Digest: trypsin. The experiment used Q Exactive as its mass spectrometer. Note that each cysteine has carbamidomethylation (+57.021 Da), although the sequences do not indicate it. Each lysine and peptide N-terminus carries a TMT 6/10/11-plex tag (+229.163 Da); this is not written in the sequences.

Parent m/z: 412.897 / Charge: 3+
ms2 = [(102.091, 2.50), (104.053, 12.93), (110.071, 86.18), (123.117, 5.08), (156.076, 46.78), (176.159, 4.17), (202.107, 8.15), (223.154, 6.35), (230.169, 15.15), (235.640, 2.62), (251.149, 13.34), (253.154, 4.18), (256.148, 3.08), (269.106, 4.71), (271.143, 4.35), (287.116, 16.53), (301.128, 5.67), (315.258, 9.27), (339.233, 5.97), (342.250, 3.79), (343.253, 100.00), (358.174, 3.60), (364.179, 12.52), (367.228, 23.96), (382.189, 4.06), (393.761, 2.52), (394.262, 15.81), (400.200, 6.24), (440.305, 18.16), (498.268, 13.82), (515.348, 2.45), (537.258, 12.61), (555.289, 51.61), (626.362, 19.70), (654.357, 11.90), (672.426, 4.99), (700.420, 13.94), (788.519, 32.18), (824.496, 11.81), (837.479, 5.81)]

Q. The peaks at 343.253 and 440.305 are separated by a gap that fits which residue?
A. The gap comes to 97.052. The residue that fits is proline (P), residue mass 97.053.

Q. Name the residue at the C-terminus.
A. Histidine, H.

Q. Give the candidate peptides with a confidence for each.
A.
1. LPPYHLMH (99%)

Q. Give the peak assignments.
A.
immonium M	104.05
immonium H	110.07
y1	156.08
int HL-CO	223.15
whole tag	230.17
int HL	251.15
y2-H2O	269.11
y2	287.12
int YH	301.13
a1	315.26
b1	343.25
int PPY	358.17
y3-H2O	382.19
y3	400.20
b2	440.31
y4	537.26
a4	672.43
b4	700.42
b5	837.48

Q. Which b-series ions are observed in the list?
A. b1, b2, b4 and b5.

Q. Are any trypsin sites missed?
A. No site was missed.

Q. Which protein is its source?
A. SCP domain-containing protein (NEMVEDRAFT_v1g207413, A7S661), residues 119 to 126.